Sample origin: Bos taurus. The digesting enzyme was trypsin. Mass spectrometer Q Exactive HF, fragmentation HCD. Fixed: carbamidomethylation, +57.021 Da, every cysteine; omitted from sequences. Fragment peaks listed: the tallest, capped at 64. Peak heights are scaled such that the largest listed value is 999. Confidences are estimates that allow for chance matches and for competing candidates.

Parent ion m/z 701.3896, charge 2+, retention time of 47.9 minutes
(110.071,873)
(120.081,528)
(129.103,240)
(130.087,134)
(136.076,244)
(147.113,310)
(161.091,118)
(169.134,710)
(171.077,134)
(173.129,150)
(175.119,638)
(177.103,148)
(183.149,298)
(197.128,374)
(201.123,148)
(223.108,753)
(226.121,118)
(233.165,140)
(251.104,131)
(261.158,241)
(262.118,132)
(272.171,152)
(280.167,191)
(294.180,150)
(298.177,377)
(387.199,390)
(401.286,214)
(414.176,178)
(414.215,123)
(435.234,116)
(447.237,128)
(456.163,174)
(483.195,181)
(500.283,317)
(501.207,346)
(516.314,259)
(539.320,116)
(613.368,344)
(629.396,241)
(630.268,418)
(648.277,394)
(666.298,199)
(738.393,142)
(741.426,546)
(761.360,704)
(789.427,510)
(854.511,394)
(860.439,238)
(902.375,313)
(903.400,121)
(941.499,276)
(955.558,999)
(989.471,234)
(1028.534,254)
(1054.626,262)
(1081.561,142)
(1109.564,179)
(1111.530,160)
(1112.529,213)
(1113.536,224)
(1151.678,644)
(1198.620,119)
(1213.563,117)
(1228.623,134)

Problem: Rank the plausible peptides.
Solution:
#1 SYPVTIQLLPDR - 0.99

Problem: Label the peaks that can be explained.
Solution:
| m/z | ion |
|---|---|
| 136.08 | Imm-Y |
| 175.12 | y1+ |
| 223.11 | a2+ |
| 251.10 | b2+ |
| 280.17 | internal PVT-H2O |
| 298.18 | internal PVT |
| 387.20 | y3+ |
| 500.28 | y4+ |
| 539.32 | internal PVTIQ |
| 613.37 | y5+ |
| 741.43 | y6+ |
| 854.51 | y7+ |
| 955.56 | y8+ |
| 1054.63 | y9+ |
| 1151.68 | y10+ |

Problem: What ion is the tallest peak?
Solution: The ion y8+ gives the peak at m/z 955.558; it corresponds to the last 8 residues (TIQLLPDR), charge 1+.

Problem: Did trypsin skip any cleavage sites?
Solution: No missed sites.

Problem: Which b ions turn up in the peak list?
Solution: b2.

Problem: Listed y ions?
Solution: y1, y3, y4, y5, y6, y7, y8, y9 and y10.